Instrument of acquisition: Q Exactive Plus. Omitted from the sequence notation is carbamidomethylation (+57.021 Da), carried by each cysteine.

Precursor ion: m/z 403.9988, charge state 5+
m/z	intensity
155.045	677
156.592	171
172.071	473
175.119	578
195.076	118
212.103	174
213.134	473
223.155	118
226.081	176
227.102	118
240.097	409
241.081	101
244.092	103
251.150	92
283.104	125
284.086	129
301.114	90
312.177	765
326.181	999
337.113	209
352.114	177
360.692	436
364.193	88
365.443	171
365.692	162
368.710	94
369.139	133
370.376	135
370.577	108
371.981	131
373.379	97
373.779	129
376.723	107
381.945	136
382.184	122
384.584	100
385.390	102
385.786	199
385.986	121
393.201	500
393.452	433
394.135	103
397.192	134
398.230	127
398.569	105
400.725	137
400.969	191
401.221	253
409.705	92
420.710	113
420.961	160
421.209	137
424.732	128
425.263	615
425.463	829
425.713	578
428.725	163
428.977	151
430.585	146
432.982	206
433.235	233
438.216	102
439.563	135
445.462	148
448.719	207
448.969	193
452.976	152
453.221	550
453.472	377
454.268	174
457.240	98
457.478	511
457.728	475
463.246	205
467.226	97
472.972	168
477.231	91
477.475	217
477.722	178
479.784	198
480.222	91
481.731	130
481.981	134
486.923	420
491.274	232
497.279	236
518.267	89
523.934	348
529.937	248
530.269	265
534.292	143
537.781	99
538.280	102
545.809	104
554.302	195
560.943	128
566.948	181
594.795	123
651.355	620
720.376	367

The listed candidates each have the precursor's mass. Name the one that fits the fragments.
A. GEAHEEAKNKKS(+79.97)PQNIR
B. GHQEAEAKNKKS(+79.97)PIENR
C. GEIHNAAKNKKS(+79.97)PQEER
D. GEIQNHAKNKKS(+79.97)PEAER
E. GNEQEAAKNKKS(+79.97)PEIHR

Option: E; peptide: GNEQEAAKNKKS(+79.97)PEIHR.

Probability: 0.99
Ions assigned:
155.045 → b2-NH3
156.592 → y2(2+)
172.071 → b2
175.119 → y1
213.134 → y3(2+)
283.104 → b3-H2O
284.086 → b3-NH3
301.114 → b3
312.177 → y2
326.181 → y5(2+)
360.692 → y6-H3PO4(2+)
425.263 → y3
439.563 → y10(3+)
463.246 → y11(3+)
486.923 → y12(3+)
529.937 → y13(3+)
530.269 → y13(3+) isotope
545.809 → y9-H3PO4(2+)
554.302 → y4
594.795 → y9(2+)
651.355 → y5
720.376 → y6-H3PO4